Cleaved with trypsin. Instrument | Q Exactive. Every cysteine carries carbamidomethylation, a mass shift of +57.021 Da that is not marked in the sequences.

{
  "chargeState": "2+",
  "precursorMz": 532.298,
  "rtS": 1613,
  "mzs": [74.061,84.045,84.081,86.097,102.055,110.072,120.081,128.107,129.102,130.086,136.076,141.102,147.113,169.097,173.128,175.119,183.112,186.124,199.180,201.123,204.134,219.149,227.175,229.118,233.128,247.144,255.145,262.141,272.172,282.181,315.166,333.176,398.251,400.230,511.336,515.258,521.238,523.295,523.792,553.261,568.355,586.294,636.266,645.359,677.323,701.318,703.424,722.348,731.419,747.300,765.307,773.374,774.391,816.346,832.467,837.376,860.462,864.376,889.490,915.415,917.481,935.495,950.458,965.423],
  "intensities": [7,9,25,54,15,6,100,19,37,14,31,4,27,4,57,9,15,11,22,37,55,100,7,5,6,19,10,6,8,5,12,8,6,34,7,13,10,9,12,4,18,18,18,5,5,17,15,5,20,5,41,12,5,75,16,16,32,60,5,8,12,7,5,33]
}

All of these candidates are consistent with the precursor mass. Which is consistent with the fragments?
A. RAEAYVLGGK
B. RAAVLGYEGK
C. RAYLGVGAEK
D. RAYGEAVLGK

B

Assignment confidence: firm
Ion assignments: 84.05 E-H2O immonium; 84.08 K-NH3 immonium; 86.10 L/I immonium; 102.06 E immonium; 129.10 y1-H2O; 130.09 y1-NH3; 136.08 Y immonium; 147.11 y1; 186.12 y2-H2O; 204.13 y2; 315.17 y3-H2O; 333.18 y3; 398.25 b4; 511.34 b5; 523.30 precursor-H2O++; 523.79 precursor-H2O++ iso1; 553.26 y5; 568.36 b6; 703.42 a7; 731.42 b7; 832.47 a8; 860.46 b8; 889.49 a9; 917.48 b9
Probably co-isolated: VTVEDCVDK/2 at m/z 532.75, with 201.12 b2; 262.14 y2; 521.24 y4; 636.27 y5; 765.31 y6; 864.38 y7; 965.42 y8